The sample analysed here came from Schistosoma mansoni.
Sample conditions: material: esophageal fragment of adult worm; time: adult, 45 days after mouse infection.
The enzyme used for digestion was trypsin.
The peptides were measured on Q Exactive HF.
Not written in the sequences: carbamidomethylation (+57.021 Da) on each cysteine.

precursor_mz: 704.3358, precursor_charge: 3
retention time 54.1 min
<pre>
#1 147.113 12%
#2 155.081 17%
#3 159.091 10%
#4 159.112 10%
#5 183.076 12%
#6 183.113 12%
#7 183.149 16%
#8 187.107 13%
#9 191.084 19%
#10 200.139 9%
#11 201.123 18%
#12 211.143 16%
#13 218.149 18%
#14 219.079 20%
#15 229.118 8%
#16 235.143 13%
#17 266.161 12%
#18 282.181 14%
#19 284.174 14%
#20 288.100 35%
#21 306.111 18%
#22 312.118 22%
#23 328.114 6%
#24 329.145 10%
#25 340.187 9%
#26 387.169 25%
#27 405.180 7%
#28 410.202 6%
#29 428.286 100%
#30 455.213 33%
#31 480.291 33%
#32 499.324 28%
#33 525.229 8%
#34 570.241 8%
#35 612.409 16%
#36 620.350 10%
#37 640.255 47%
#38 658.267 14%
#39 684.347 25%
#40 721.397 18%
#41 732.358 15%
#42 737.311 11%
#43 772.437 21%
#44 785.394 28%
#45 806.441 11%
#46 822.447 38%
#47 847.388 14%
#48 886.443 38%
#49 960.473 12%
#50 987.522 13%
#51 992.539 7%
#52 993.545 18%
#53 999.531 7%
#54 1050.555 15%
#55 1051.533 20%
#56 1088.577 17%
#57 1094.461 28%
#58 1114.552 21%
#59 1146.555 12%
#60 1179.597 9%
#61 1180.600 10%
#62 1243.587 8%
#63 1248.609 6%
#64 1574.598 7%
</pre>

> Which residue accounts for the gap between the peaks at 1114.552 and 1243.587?
Here the gap is 129.035, a match for glutamate (E) with its residue mass of 129.043.

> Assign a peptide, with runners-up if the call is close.
QAEVDDPLEDLTTGM(+15.99)PVHK, probability 99%

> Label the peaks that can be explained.
147.113 is y(1); 183.076 is b(2)-NH3; 266.161 is y(2)-H2O; 284.174 is y(2); 288.100 is TGM(+15.99)-H2O internal; 306.111 is TGM(+15.99) internal; 312.118 is b(3)-NH3; 328.114 is DDP internal; 329.145 is b(3); 340.187 is PLE internal; 410.202 is b(4)-H2O; 455.213 is DPLE internal; 480.291 is y(4); 525.229 is b(5)-H2O; 620.350 is y(6)-CH4SO; 640.255 is b(6)-H2O; 658.267 is b(6); 684.347 is y(6); 721.397 is y(7)-CH4SO; 737.311 is b(7)-H2O; 785.394 is y(7); 822.447 is y(8)-CH4SO; 886.443 is y(8); 999.531 is y(9); 1050.555 is y(10)-CH4SO; 1094.461 is b(10)-H2O; 1114.552 is y(10); 1179.597 is y(11)-CH4SO; 1180.600 is y(11)-CH4SO 13C; 1243.587 is y(11)